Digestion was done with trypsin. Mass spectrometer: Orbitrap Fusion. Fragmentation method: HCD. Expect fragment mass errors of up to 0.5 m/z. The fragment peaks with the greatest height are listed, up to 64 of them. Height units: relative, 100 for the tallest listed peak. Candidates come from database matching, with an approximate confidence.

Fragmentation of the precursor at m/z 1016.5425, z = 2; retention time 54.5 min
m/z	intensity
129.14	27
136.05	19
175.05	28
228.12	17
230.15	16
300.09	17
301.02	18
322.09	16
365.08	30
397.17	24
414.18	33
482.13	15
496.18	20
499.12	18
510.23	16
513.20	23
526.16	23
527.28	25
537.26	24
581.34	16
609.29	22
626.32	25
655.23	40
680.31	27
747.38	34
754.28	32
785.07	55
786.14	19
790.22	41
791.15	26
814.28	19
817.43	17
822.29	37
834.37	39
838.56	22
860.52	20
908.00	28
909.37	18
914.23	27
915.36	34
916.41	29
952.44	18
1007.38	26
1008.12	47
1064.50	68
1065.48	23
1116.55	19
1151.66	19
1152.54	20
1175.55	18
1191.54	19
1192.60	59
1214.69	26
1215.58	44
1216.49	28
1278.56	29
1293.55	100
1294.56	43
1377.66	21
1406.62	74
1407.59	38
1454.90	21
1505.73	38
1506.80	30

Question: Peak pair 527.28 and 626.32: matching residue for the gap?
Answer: gap=99.04; residue=valine (V); residue mass=99.07

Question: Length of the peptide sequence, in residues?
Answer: The peptide has 19 residues.

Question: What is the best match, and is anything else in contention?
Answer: LNEGLVITQGFIGSENKGR
P(correct): 0.99

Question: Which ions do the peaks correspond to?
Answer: y12 at 1293.55 | y13 at 1406.62 | y10 at 1064.50 | y11 at 1192.60 | y12 isotope at 1294.56 | y14 at 1505.73 | y13 isotope at 1407.59 | y7 at 747.38 | b4 at 414.18 | y14 isotope at 1506.80 | y1 at 175.05 | b6 at 626.32 | b5 at 527.28 | b4-NH3 at 397.17 | y10 isotope at 1065.48 | b6-NH3 at 609.29 | y16++ at 838.56 | y8 at 860.52 | y11-NH3 at 1175.55 | b2 at 228.12 | b5-NH3 at 510.23